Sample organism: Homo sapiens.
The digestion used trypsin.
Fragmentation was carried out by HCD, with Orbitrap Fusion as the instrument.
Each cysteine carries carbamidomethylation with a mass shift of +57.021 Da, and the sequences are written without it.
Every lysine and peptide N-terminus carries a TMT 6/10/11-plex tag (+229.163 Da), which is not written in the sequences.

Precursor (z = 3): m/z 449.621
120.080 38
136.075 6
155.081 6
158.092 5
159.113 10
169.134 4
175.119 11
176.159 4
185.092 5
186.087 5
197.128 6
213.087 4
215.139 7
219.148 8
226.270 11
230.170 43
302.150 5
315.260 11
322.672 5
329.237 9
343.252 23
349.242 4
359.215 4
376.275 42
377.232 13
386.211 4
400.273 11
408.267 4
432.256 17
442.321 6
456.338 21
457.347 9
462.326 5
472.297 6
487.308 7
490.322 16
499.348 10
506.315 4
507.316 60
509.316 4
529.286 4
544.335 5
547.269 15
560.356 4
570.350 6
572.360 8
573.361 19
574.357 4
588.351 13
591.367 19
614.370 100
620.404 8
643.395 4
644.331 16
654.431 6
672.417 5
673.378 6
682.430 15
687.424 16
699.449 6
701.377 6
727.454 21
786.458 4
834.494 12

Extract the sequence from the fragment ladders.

The precursor ion at m/z 449.621 carries charge 3+, so its neutral mass is 1345.841 Da.

y series, C-terminal end first, starting from the mass of water plus a proton (19.018):
y1 376.275: +357.257 = K(+229.16)
y2 507.316: +131.041 = M
y3 620.404: +113.088 = L/I
Between the last y ion and the whole peptide (MH+): 726.44 = a gap (residues unknown)

b-ion ladder, read starting at the N-terminus, from a single proton (1.007):
b1 343.252: +342.245 = L/I with the terminal +229.16
b2 400.273: +57.021 = G
b3 499.348: +99.075 = V
b4 614.370: +115.022 = D
b5 727.454: +113.084 = L/I
The gap from the last b ion to the whole peptide (MH+, less water) is 601.38, which corresponds to a gap (residues unknown)

It matches IGVDLIMK, which is 1345.841 Da by calculation. These steps cannot tell L from I.

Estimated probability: 0.99
Identified fragments:
- intact tag, 230.170
- a1+, 315.260
- b1+, 343.252
- y1+, 376.275
- b2+, 400.273
- b3+, 499.348
- y2+, 507.316
- b4+, 614.370
- y3+, 620.404
- b5+, 727.454